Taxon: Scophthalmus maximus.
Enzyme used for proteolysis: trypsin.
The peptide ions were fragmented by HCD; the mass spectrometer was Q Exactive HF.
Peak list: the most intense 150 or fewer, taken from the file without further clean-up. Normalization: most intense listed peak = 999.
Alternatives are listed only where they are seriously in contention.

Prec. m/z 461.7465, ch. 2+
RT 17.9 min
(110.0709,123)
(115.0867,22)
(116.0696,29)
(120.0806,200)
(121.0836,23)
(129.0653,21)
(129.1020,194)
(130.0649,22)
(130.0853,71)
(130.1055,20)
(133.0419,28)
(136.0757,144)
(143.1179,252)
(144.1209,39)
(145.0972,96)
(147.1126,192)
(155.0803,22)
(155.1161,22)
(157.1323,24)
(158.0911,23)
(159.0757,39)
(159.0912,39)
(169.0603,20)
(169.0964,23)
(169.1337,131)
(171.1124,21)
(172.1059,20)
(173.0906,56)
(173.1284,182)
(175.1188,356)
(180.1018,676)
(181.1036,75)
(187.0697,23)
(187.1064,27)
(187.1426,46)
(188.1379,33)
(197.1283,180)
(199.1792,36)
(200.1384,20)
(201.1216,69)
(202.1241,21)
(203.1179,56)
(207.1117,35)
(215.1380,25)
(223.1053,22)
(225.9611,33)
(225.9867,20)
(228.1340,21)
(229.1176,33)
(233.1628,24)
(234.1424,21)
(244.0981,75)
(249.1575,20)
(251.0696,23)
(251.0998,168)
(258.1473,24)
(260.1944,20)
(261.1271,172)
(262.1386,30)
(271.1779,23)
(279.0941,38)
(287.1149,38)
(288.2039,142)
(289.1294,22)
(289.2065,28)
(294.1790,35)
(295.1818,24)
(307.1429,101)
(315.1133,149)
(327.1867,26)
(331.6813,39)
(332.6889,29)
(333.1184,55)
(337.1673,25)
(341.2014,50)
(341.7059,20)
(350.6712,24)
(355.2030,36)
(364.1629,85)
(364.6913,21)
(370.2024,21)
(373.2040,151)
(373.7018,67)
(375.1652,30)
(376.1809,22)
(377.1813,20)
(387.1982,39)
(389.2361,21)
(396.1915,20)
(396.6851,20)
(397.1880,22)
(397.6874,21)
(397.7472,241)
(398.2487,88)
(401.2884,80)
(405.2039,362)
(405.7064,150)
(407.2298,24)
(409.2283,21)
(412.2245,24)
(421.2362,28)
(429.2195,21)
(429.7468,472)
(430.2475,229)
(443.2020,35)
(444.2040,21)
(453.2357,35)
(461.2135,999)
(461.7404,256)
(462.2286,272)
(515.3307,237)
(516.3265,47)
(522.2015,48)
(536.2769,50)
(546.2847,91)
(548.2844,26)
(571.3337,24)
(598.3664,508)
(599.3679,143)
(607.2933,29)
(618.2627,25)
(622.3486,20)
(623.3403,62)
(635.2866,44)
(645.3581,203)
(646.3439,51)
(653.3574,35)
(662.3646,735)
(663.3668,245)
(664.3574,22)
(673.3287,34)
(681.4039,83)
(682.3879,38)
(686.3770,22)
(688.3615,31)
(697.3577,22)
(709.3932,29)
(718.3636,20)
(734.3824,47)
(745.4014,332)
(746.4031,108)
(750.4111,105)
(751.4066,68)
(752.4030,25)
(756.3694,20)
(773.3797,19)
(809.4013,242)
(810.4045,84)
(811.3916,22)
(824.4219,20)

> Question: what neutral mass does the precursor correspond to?
921.478 Da [(m/z − 1.00728) × 2].

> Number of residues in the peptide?
Length: 7 residues.

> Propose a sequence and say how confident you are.
#1 LM[Oxidation]M[Oxidation]NLLR: very high

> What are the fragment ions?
[(158.0911, "y1-NH3+"), (175.1188, "y1+"), (197.1283, "b2-CH4SO+"), (261.1271, "b2+"), (271.1779, "y2-NH3+"), (288.2039, "y2+"), (289.2065, "y2+ M+1"), (331.6813, "y5++"), (373.2040, "y6-CH4SO++"), (373.7018, "y6-CH4SO++ M+1"), (396.6851, "y6-NH3++"), (401.2884, "y3+"), (405.2039, "y6++"), (405.7064, "y6++ M+1"), (429.7468, "precursor-CH4SO++"), (430.2475, "precursor-CH4SO++ M+1"), (453.2357, "precursor-NH3++"), (515.3307, "y4+"), (522.2015, "b4+"), (598.3664, "y5-CH4SO+"), (599.3679, "y5-CH4SO+ M+1"), (607.2933, "a5+"), (618.2627, "b5-NH3+"), (635.2866, "b5+"), (662.3646, "y5+"), (663.3668, "y5+ M+1"), (745.4014, "y6-CH4SO+"), (746.4031, "y6-CH4SO+ M+1"), (809.4013, "y6+"), (810.4045, "y6+ M+1")]